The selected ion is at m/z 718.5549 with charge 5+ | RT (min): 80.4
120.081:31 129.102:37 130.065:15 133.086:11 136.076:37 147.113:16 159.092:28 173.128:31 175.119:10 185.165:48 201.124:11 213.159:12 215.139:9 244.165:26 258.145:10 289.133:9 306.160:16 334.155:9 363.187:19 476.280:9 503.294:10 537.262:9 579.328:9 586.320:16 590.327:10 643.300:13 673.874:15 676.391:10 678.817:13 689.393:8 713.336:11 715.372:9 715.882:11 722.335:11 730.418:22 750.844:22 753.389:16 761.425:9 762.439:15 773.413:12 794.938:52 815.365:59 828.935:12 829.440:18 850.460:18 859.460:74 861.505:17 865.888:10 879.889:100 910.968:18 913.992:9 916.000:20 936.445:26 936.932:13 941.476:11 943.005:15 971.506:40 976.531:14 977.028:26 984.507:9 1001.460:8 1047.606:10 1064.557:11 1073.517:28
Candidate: HRDEVVAEHPDASGEEIEELLRSQWSLLSEK
Match probability: 0.99
Alternatives: nothing close
PTMs: none
Formula: C154H242N44O55
Error: -3.1 ppm
Bond coverage: 15 of 30
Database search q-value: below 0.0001
Taxon: Homo sapiens
Residues whose order the peaks leave open: H1-E8, P10-D11, L21-W25, S26-L28, S29-E30
Peak annotations: [(129.102, "y1-H2O"), (147.113, "y1"), (159.092, "imm. W"), (173.128, "internal-SL-CO"), (201.124, "internal-SL"), (258.145, "y2-H2O"), (363.187, "y3"), (537.262, "b9^2+"), (643.300, "b11^2+"), (673.874, "y11^2+"), (676.391, "y6"), (678.817, "b12^2+"), (713.336, "b13-H2O^2+"), (722.335, "b13^2+"), (730.418, "y12^2+"), (750.844, "b14^2+"), (794.938, "y13^2+"), (815.365, "b15^2+"), (850.460, "y14-H2O^2+"), (859.460, "y14^2+"), (879.889, "b16^2+"), (916.000, "y15^2+"), (936.445, "b8"), (1064.557, "y18-H2O^2+"), (1073.517, "b9")]

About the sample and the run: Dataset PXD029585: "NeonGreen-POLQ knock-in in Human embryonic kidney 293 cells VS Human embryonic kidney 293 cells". The specimen is from Homo sapiens. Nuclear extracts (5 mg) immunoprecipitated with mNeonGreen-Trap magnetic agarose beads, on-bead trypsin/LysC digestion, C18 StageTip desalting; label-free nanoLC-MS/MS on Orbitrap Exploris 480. For digestion, trypsin was used. Instrument used: Orbitrap Exploris 480. Fragmentation used: HCD.